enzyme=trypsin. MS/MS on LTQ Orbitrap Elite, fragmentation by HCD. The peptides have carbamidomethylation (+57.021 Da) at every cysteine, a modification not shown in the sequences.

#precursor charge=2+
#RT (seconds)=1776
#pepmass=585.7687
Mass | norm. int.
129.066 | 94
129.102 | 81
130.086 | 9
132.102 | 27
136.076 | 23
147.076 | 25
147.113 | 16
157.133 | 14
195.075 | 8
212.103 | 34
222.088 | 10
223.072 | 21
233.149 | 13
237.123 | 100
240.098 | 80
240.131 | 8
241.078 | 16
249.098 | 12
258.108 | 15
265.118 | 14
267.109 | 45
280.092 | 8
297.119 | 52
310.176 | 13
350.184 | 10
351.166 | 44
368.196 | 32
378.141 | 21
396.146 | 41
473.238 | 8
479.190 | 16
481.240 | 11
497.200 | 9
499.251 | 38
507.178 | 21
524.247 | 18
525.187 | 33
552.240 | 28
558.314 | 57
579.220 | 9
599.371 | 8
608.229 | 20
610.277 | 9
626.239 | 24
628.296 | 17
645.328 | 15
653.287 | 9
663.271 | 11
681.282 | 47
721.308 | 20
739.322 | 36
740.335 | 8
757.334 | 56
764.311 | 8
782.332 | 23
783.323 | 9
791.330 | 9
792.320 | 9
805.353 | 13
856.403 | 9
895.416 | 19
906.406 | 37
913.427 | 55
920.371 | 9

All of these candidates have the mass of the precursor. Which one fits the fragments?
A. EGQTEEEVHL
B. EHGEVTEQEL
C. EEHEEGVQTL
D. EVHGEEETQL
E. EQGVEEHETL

Choice E (EQGVEEHETL). For the b and y ions, the match counts are 2 for A, 5 for B, 4 for C, 4 for D and 8 for E.

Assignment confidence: firm, 99%
Annotation:
  132.102 y1
  233.149 y2
  499.251 y4
  628.296 y5
  757.334 y6
  856.403 y7
  913.427 y8
  258.108 b2
  481.240 y4-18
  610.277 y5-18
  739.322 y6-18
  895.416 y8-18
  240.098 b2-18
  241.078 b2-17
  297.119 b3-18
  791.330 b7-18
  792.320 b7-17
  920.371 b8-18
  497.200 int EHET